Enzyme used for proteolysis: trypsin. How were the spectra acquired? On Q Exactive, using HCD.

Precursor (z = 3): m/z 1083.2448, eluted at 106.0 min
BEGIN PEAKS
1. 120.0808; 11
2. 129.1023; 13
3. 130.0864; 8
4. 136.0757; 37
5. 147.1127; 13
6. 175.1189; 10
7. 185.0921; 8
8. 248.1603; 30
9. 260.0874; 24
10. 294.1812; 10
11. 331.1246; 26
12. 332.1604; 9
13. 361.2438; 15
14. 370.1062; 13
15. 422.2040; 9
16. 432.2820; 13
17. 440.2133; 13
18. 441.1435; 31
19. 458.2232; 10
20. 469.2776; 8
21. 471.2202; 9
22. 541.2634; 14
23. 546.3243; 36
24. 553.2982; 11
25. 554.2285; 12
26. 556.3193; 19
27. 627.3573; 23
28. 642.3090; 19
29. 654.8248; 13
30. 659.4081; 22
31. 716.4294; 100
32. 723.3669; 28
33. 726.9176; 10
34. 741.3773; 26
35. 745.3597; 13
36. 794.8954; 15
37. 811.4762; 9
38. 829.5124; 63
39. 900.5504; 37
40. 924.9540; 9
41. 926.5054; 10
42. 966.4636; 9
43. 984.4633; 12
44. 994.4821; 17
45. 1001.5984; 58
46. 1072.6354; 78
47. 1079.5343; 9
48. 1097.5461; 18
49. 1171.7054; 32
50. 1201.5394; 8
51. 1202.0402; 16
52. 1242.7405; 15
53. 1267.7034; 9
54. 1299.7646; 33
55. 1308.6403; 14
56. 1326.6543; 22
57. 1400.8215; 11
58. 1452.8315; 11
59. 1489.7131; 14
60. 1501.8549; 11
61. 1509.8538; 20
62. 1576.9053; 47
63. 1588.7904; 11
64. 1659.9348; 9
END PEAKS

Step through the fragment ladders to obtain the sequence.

A neutral mass of 3246.713 Da follows from the precursor at m/z 1083.2448 with charge 3+.

y series, reading in from the C-terminus, initial value water plus a proton (19.018):
y1 147.1127: +128.0949 = K
y2 248.1603: +101.0476 = T
y3 361.2438: +113.0835 = L/I
y4 432.2820: +71.0382 = A
y5 546.3243: +114.0423 = N
y6 659.4081: +113.0838 = L/I
y7 716.4294: +57.0213 = G
y8 829.5124: +113.0830 = L/I
y9 900.5504: +71.0380 = A
y10 1001.5984: +101.0480 = T
y11 1072.6354: +71.0370 = A
y12 1171.7054: +99.0700 = V
y13 1242.7405: +71.0351 = A
y14 1299.7646: +57.0241 = G
y15 1400.8215: +101.0569 = T
y16 1501.8549: +101.0334 = T
y18 1659.9348: +158.0799 = perhaps A + S, or G + T (order unknown)
Subtract the last y ion from the whole peptide (MH+): 1587.79 = a gap, not read here

For the b series, read from the N-terminus and start from a proton (1.007):
b ion 260.0874: +259.0801 = perhaps M + Q (order unknown)
b ion 331.1246: +71.0372 = A
b ion 541.2634: +210.1388 = perhaps L/I + P (order unknown)
b ion 642.3090: +101.0456 = T
b ion 741.3773: +99.0683 = V
b ion 984.4633: +243.0860 = perhaps D + Q, or E + N, or G + W (order unknown)
b ion 1097.5461: +113.0828 = L/I
b ion 1326.6543: +229.1082 = perhaps Q + T (order unknown)
b ion 1489.7131: +163.0588 = Y
b ion 1588.7904: +99.0773 = V

What the steps support is (259.0801 Da)A(210.1388 Da)TV(243.0860 Da)L(229.1082 Da)YV(158.0799 Da)TTGAVATALGLNALTK; they leave the rest open. L is written for L/I.

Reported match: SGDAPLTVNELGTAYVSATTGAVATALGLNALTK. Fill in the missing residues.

259.0801 = SGD (calculated 259.080)
210.1388 = PL (calculated 210.137)
243.0860 = NE (calculated 243.086)
229.1082 = GTA (calculated 229.106)
158.0799 = SA (calculated 158.069)
The whole peptide comes to 3246.698 Da, against 3246.713 measured.

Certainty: probable
Fragment annotation: 147.1127 = y1, 248.1603 = y2, 361.2438 = y3, 432.2820 = y4, 546.3243 = y5, 659.4081 = y6, 716.4294 = y7, 829.5124 = y8, 900.5504 = y9, 1001.5984 = y10, 1072.6354 = y11, 1171.7054 = y12, 1242.7405 = y13, 1299.7646 = y14, 1400.8215 = y15, 1501.8549 = y16, 1659.9348 = y18, 260.0874 = b3, 331.1246 = b4, 541.2634 = b6, 642.3090 = b7, 741.3773 = b8, 984.4633 = b10, 1097.5461 = b11, 1326.6543 = b14, 1489.7131 = b15, 1588.7904 = b16, 129.1023 = y1-H2O, 130.0864 = y1-NH3, 723.3669 = b8-H2O, 1079.5343 = b11-H2O, 1308.6403 = b14-H2O, 136.0757 = immonium Y